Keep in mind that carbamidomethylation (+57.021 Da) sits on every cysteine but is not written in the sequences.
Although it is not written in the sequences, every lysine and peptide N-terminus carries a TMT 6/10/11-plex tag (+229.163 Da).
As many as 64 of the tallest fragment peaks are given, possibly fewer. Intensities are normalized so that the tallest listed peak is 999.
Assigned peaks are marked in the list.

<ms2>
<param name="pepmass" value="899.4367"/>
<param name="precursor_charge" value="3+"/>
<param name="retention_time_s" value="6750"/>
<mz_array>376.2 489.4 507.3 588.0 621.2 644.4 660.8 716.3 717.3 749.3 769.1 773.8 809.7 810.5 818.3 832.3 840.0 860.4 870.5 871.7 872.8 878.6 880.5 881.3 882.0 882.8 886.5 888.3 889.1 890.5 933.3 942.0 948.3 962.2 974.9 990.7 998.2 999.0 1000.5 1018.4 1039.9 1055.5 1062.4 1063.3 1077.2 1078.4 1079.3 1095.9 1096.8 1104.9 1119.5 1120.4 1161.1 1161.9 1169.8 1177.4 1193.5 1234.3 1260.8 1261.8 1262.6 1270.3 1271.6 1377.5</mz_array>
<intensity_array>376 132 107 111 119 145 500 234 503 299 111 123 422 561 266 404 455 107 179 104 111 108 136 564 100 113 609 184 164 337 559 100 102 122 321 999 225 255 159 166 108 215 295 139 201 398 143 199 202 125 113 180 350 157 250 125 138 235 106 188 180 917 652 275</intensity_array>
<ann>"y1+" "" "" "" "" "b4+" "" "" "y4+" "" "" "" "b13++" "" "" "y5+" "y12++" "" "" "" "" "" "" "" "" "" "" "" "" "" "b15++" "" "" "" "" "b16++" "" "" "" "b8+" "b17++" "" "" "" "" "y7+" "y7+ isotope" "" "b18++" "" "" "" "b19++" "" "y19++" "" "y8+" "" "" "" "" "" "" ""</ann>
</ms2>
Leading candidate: ESVVSGDDRAEEDMDDVLEK, probability 99%
Mods: only the fixed ones | Chemical formula: C105[13C]8H184N26[15N]2O45S | Precursor mass error: -0.6 ppm | Bond coverage: 10 of 19 | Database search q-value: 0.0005 | Protein match: Microtubule-associated protein 1B (Map1b, P14873) | Taxon: Mus musculus | Measured neutral mass: 2695.288 Da | Stretches of unproven order: S2-V4, S5-D8, R9-E12, M14-D15

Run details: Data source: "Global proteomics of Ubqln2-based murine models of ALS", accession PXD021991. Species listed for the study: Homo sapiens and Mus musculus. Digestion: trypsin. Peptide fragmentation: CID. Expect fragment mass errors of up to 0.5 m/z.